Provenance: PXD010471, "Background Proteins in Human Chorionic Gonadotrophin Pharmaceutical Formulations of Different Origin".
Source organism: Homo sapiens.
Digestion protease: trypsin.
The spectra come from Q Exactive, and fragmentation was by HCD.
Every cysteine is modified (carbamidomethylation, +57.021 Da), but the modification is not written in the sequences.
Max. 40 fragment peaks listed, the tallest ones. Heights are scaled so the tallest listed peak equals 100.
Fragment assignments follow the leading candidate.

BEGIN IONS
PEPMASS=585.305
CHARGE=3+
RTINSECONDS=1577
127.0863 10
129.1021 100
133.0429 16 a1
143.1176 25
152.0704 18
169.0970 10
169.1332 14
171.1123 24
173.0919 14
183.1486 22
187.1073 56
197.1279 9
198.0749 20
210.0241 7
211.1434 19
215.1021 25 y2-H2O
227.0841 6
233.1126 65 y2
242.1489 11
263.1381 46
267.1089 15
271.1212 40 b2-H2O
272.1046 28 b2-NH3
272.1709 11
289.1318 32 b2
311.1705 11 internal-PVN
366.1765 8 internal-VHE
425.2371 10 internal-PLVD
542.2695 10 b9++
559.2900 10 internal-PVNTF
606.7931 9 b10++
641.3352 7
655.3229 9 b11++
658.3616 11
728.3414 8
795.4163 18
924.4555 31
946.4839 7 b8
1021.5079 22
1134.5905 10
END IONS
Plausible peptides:
#1 CKPVNTFVHEPLVDV (90%)
Theoretical neutral mass: 1752.8869 Da
Intensity explained: 34%
Organism: Homo sapiens
Measured neutral mass: 1752.893 Da
Residues the ladder does not order: C1-K2, P3-V8, L12-V13, D14-V15